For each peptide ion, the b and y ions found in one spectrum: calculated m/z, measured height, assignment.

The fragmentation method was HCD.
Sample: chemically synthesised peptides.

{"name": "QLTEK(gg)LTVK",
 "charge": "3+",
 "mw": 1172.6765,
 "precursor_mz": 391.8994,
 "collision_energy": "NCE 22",
 "ms2": {"147.113": [44, "y1"], "174.118": [4, "y3^2+"], "230.660": [6, "y4^2+"], "242.150": [10, "b2"], "246.181": [28, "y2"], "343.198": [2, "b3"], "347.229": [100, "y3"], "351.729": [31, "y5^2+"], "357.693": [2, "b5^2+"], "414.235": [4, "b6^2+"], "416.250": [8, "y6^2+"], "460.313": [79, "y4"], "466.774": [60, "y7^2+"], "472.240": [5, "b4"], "523.316": [6, "y8^2+"], "702.451": [19, "y5"], "831.493": [6, "y6"], "932.541": [2, "y7"]}}

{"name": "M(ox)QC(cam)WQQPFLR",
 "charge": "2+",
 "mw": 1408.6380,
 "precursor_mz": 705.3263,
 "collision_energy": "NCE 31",
 "ms2": {"175.119": [22, "y1"], "276.101": [33, "b2"], "288.203": [7, "y2"], "435.271": [5, "y3"], "436.132": [28, "b3"], "532.324": [100, "y4"], "567.779": [2, "y8^2+"], "622.211": [4, "b4"], "660.383": [40, "y5"], "750.270": [4, "b5"], "788.441": [49, "y6"], "878.328": [2, "b6"], "974.521": [55, "y7"], "1134.551": [65, "y8"], "1262.610": [7, "y9"]}}

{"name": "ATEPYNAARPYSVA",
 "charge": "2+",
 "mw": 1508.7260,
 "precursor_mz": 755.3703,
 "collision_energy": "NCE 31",
 "ms2": {"173.092": [15, "b2"], "189.123": [12, "y2"], "276.155": [3, "y3"], "302.135": [6, "b3"], "399.187": [3, "b4"], "536.271": [18, "y5"], "604.807": [80, "y11^2+"], "617.796": [2, "b11^2+"], "661.312": [3, "b12^2+"], "692.373": [18, "y6"], "747.331": [4, "b7"], "763.410": [40, "y7"], "834.447": [35, "y8"], "948.490": [59, "y9"], "974.469": [21, "b9"], "1111.553": [24, "y10"], "1208.606": [100, "y11"], "1234.585": [5, "b11"], "1321.617": [5, "b12"], "1337.648": [6, "y12"]}}

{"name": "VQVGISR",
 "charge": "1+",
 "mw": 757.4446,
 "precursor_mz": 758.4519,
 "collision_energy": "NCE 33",
 "ms2": {"175.119": [64, "y1"], "228.134": [100, "b2"], "262.151": [15, "y2"], "327.203": [21, "b3"], "384.224": [60, "b4"], "432.257": [11, "y4"], "497.308": [16, "b5"], "531.325": [26, "y5"]}}

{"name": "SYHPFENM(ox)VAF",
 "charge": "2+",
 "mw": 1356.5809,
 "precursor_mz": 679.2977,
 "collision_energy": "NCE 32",
 "ms2": {"166.086": [77, "y1"], "237.123": [42, "y2"], "251.103": [3, "b2"], "381.166": [2, "b6^2+"], "388.162": [49, "b3"], "438.188": [34, "b7^2+"], "511.705": [79, "b8^2+"], "632.283": [9, "b5"], "761.325": [23, "b6"], "875.368": [100, "b7"], "1022.404": [94, "b8"], "1121.472": [17, "b9"], "1192.509": [6, "b10"]}}

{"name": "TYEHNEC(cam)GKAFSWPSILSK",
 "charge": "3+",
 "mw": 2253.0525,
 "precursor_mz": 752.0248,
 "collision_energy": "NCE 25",
 "ms2": {"147.113": [23, "y1"], "234.145": [40, "y2"], "265.118": [32, "b2"], "347.229": [19, "y3"], "394.161": [8, "b3"], "415.742": [4, "y7^2+"], "531.220": [19, "b4"], "547.345": [4, "y5"], "560.230": [28, "b9^2+"], "595.748": [50, "b10^2+"], "632.358": [5, "y11^2+"], "644.398": [100, "y6"], "645.263": [5, "b5"], "660.869": [5, "y12^2+"], "669.283": [40, "b11^2+"], "712.799": [21, "b12^2+"], "740.884": [12, "y13^2+"], "774.305": [16, "b6"], "805.406": [5, "y14^2+"], "805.838": [29, "b13^2+"], "830.477": [35, "y7"], "862.427": [36, "y15^2+"], "897.881": [10, "b15^2+"], "917.509": [54, "y8"], "930.957": [42, "y16^2+"], "934.336": [18, "b7"], "954.423": [9, "b16^2+"], "991.357": [14, "b8"], "995.478": [60, "y17^2+"], "1010.965": [13, "b17^2+"], "1054.481": [6, "b18^2+"], "1064.578": [45, "y9"], "1077.010": [5, "y18^2+"], "1119.452": [6, "b9"], "1135.615": [33, "y10"], "1190.490": [4, "b10"], "1610.669": [4, "b13"]}}

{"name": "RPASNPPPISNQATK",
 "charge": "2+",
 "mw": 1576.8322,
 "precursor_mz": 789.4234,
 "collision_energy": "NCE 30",
 "ms2": {"147.113": [25, "y1"], "248.160": [57, "y2"], "254.161": [5, "b2"], "319.198": [37, "y3"], "360.693": [7, "b7^2+"], "409.219": [10, "b8^2+"], "447.256": [7, "y4"], "465.761": [6, "b9^2+"], "509.277": [7, "b10^2+"], "526.273": [100, "b5"], "561.299": [18, "y5"], "566.299": [9, "b11^2+"], "623.326": [38, "b6"], "630.328": [49, "b12^2+"], "648.331": [41, "y6"], "665.847": [50, "b13^2+"], "716.371": [32, "b14^2+"], "858.468": [6, "y8"], "930.516": [64, "b9"], "955.521": [17, "y9"], "1017.548": [23, "b10"], "1052.573": [59, "y10"], "1131.591": [27, "b11"], "1259.649": [32, "b12"], "1330.686": [47, "b13"], "1421.738": [8, "y14"], "1431.734": [10, "b14"]}}